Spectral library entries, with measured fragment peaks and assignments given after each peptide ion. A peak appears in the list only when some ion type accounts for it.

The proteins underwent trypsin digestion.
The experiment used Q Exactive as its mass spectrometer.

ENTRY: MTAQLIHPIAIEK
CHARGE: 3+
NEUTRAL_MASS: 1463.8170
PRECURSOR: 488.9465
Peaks
670.414 ... 100 (y6)
205.101 ... 58 (a2)
807.473 ... 51 (y7)
313.187 ... 36 (int(AQL))
301.151 ... 34 (int(TAQ))
258.146 ... 33 (y2-H2O)
282.182 ... 31 (int(PIA))
920.556 ... 26 (y8)
414.235 ... 24 (int(TAQL))
789.462 ... 24 (y7-H2O)
233.096 ... 23 (b2)
276.156 ... 22 (y2)
460.277 ... 22 (y4)
215.085 ... 20 (b2-H2O)
1033.638 ... 19 (y9)
573.358 ... 19 (y5)
389.240 ... 16 (y3)
395.268 ... 15 (int(PIAI))
364.234 ... 13 (int(LIH))
404.240 ... 12 (y7^2+)
524.311 ... 11 (int(PIAIE))
286.122 ... 8 (b3-H2O)
283.140 ... 7 (int(TAQ-H2O))
419.241 ... 7 (int(HPIA))
426.272 ... 7 (int(AQLI))
616.869 ... 6 (y11^2+)
572.841 ... 6 (y10-NH3^2+)
$$$$
Certainty: 0.99

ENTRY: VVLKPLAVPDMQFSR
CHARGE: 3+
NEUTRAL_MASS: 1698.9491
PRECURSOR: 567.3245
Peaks
751.410 ... 100 (y13^2+)
880.397 ... 98 (y7)
668.316 ... 61 (y5)
175.119 ... 57 (y1)
721.497 ... 54 (b7)
783.345 ... 48 (y6)
282.182 ... 26 (int(PLA))
171.150 ... 24 (a2)
409.219 ... 24 (y3)
199.144 ... 22 (b2)
381.249 ... 22 (int(PLAV))
440.705 ... 19 (y7^2+)
410.275 ... 18 (int(KPLA))
537.276 ... 17 (y4)
820.568 ... 13 (b8)
472.186 ... 6 (int(PDMQ))
$$$$
Certainty: 0.99